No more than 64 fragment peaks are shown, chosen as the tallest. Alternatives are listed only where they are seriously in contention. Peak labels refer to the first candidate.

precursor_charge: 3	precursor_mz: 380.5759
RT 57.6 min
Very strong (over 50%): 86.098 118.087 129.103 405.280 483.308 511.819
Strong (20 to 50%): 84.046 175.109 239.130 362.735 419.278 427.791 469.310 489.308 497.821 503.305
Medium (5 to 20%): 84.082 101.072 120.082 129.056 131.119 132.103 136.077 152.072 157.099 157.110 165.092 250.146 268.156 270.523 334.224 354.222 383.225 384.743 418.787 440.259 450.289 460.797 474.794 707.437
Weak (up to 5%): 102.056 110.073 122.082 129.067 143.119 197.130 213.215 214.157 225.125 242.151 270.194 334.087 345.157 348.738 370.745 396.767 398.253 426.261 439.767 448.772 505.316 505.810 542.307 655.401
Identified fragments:
118.087  y1 +V
175.109  y2 +G
270.194  b2 +RI
398.253  b4 +AG
334.224  b6(2+) +IR
362.735  b7(2+) +G
419.278  b8(2+) +I
483.308  b9(2+) +Q
511.819  b10(2+) +G
157.099  y2-H2O
707.437  b7-NH3
354.222  b7-NH3(2+)
474.794  b9-NH3(2+)
503.305  b10-NH3(2+)
129.067  int(AG)
214.157  int(IQ-CO)
242.151  int(IQ)
84.046  Imm-Q-NH3
86.098  Imm-L/I
101.072  Imm-Q
Ranked matches:
* RIAGIRGIQGV, probability 99%
Modifications: none
Mass error: +10.9 ppm
Explained intensity: 51%
Backbone bonds with an ion: 7 of 10
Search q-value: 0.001
Protein's organism: Homo sapiens
Measured neutral mass: 1138.706 Da
Residues the ladder does not order: R1-I2, A3-G4, I5-R6

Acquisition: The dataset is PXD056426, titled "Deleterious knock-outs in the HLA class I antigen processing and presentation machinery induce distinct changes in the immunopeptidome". Sample origin: Homo sapiens. Sample conditions: strain: HAP1; material: cultured cells; extract: HLA class I immunopeptides (W6/32 immunoprecipitation). Digestion enzyme: none used. Which instrument and fragmentation? Q Exactive HF and HCD.